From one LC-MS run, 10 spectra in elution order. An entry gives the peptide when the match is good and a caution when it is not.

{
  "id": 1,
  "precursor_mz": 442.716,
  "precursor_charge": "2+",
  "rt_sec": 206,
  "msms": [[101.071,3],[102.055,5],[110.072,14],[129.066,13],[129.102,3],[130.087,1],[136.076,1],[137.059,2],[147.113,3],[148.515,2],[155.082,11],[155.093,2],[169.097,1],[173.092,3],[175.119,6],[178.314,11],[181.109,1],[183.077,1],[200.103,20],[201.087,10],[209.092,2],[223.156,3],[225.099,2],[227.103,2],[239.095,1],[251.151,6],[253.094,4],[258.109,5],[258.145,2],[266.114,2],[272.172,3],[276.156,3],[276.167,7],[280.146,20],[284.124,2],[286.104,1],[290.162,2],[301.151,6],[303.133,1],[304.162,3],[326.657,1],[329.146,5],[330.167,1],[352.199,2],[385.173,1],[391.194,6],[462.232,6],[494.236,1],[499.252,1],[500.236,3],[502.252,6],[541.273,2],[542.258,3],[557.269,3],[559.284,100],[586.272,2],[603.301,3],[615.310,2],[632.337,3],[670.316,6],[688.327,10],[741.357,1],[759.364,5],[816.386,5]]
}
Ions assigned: immonium Q 101.071, immonium H 110.072, y1 175.119, a2 225.099, b2 253.094, y2 276.167, y3 391.194, b4 494.236, y5-NH3 615.310, y5 632.337
Suggested sequence: DHQLDTR
Est. probability: 90%
Could also be: none
Modified residues: none | Organism: Homo sapiens | Stretches of unproven order: D1-H2, Q3-L4

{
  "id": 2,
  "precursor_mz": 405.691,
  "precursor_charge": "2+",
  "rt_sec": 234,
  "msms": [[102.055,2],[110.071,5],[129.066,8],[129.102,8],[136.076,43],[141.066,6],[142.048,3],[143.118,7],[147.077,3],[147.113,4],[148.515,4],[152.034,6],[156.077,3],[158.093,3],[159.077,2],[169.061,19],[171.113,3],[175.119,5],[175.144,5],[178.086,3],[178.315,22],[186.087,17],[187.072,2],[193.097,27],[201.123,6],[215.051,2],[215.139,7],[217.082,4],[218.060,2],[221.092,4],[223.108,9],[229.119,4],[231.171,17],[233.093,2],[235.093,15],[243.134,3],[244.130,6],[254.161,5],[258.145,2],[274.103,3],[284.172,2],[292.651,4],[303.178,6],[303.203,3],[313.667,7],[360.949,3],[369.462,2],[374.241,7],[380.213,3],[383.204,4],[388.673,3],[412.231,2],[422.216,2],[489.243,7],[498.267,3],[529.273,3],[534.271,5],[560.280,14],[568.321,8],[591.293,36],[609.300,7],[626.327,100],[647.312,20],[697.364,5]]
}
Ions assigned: immonium E 102.055, immonium Y 136.076, y1-NH3 158.093, y1 175.119, a2 223.108, b2-H2O 233.093, y4 489.243, y5 560.280, y6 647.312
Suggested sequence: YSAQGER
Est. probability: 75%
Could also be: another sequence or form - 25%

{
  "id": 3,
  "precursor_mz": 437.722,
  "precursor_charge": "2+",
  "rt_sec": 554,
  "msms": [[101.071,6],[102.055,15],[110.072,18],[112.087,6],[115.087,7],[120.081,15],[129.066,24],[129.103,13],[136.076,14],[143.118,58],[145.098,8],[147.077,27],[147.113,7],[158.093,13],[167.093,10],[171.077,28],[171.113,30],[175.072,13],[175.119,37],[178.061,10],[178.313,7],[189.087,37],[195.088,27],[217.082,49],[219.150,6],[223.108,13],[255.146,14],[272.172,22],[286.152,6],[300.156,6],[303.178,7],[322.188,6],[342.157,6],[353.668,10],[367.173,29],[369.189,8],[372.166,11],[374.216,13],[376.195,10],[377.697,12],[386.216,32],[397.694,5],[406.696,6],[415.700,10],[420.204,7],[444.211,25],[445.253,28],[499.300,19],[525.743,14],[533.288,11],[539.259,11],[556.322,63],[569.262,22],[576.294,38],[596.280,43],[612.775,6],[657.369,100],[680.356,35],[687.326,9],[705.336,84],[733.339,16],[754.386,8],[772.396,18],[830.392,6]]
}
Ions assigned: no assignments
Suggested sequence: none found

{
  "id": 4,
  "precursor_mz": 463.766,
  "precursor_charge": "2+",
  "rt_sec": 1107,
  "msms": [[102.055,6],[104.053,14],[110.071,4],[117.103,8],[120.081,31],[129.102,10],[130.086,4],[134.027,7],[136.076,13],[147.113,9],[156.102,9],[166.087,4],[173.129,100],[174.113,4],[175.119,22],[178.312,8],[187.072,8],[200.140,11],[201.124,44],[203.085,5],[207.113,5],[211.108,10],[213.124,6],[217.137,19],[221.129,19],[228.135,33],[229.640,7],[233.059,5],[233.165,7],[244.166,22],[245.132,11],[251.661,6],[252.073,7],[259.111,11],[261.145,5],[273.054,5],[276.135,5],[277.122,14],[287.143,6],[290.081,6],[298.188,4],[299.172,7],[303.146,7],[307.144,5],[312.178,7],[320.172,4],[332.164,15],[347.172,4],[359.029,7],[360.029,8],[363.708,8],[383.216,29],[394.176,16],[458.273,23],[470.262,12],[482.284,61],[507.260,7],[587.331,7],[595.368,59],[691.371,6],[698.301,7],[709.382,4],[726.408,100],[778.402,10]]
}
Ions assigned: immonium M 104.053, immonium H 110.071, a2 173.129, y1 175.119, b2 201.124, IM-CO internal 217.137, IM internal 245.132, y5++ 298.188, y2 312.178, b3 332.164, y6++ 363.708, y3 383.216, y4 482.284, y5 595.368, y6-NH3 709.382, y6 726.408
Suggested sequence: SIMLVAHR
Est. probability: 90%
Could also be: none
Modified residues: none | Organism: Homo sapiens | Stretches of unproven order: S1-I2

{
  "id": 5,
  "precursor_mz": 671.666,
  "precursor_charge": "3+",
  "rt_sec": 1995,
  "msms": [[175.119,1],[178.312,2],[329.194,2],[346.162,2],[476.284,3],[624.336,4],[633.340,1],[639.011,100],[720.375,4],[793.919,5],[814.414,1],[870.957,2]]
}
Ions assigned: no assignments
Suggested sequence: no peptide assigned

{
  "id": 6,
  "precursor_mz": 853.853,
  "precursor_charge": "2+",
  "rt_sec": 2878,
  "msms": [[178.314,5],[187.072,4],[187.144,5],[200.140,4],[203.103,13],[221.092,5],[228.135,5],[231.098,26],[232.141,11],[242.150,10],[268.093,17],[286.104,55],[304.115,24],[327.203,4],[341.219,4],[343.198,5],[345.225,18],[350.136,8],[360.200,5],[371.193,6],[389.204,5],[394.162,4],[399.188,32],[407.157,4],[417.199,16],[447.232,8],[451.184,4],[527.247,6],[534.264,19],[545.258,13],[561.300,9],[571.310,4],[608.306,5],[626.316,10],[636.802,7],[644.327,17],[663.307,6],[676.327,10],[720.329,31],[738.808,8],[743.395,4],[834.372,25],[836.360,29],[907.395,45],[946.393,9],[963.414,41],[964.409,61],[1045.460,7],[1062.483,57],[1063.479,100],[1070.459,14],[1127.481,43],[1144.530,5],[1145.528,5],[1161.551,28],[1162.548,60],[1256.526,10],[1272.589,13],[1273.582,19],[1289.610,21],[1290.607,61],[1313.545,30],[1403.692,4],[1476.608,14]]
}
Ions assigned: no assignments
Suggested sequence: unassigned

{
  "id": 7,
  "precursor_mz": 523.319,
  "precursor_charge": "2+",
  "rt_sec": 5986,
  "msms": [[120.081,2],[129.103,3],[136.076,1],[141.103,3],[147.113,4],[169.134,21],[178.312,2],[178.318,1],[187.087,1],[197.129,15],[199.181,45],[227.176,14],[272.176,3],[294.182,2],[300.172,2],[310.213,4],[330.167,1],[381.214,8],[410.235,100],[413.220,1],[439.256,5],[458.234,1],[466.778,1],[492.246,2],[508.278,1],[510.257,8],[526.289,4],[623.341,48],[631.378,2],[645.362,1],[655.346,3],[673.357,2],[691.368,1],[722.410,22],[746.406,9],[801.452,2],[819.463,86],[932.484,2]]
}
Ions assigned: no assignments
Suggested sequence: no peptide assigned

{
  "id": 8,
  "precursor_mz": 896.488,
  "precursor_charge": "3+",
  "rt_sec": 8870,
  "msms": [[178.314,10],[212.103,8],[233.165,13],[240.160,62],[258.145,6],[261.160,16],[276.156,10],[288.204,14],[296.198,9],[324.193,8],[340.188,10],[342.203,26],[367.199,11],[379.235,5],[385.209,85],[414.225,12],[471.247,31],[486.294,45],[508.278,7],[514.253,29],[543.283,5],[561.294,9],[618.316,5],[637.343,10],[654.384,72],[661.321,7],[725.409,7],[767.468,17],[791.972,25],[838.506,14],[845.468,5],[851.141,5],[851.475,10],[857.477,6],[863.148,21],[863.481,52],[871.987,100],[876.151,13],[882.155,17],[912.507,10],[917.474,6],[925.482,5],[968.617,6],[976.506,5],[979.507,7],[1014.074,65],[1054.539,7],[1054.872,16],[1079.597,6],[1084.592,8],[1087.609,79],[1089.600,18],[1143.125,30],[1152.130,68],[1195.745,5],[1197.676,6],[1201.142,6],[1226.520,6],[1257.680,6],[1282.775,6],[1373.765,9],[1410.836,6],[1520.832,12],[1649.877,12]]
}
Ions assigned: no assignments
Suggested sequence: no confident match

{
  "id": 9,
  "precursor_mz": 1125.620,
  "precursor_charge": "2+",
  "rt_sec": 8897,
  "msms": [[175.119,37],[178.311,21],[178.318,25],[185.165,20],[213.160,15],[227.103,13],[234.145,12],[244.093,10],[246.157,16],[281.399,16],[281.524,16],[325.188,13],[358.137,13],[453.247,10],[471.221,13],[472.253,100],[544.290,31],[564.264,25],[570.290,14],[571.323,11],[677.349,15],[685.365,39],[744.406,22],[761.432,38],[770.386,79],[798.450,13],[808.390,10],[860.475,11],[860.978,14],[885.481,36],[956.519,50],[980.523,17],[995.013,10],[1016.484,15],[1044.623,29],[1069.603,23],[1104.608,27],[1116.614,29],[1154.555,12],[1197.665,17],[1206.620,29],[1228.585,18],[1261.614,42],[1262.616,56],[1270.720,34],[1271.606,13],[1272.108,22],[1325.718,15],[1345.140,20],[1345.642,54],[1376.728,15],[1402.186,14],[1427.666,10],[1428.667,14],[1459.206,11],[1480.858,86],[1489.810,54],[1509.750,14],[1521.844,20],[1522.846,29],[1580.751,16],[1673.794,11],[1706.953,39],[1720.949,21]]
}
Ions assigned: y1 175.119, b4 544.290, y7-NH3 744.406, y7 761.432, b6 770.386, b8 980.523, y10 1044.623, prec-H2O++ 1116.614, b10 1206.620, y12 1270.720, b12 1376.728, y14 1480.858, b13 1489.810, y16 1706.953
Suggested sequence: [Gln->pyro-Glu]-QLYRPEPLPEVALPGSFVVR
Est. probability: 90%
Could also be: none
Modified residues: cyclisation to pyroglutamate on the N-terminus | Organism: Homo sapiens | Stretches of unproven order: Q1-R4, P5-E6, P7-L8, P9-E10, V11-A12, P14-V19

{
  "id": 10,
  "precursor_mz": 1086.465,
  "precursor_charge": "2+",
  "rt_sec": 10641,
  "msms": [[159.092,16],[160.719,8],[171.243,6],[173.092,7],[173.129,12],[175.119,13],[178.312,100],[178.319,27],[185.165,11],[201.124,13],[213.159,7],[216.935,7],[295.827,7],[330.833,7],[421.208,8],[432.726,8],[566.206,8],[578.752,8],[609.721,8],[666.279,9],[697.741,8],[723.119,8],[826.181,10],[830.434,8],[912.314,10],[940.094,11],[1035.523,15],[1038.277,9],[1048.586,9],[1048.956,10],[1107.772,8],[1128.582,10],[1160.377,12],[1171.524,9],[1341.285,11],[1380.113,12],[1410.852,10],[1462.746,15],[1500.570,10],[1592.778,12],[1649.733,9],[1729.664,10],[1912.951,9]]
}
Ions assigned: no assignments
Suggested sequence: no confident match

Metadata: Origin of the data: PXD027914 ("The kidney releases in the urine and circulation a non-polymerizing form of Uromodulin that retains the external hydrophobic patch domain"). Organism: Homo sapiens. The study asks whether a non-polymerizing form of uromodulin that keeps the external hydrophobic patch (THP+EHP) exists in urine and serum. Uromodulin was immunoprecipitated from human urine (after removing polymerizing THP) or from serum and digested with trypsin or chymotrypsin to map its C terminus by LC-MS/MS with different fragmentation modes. The sample: method: Orbitrap Fusion Lumos, trypsin digest, EThcD. Enzymatic digestion was performed using trypsin. Fragmentation technique: HCD.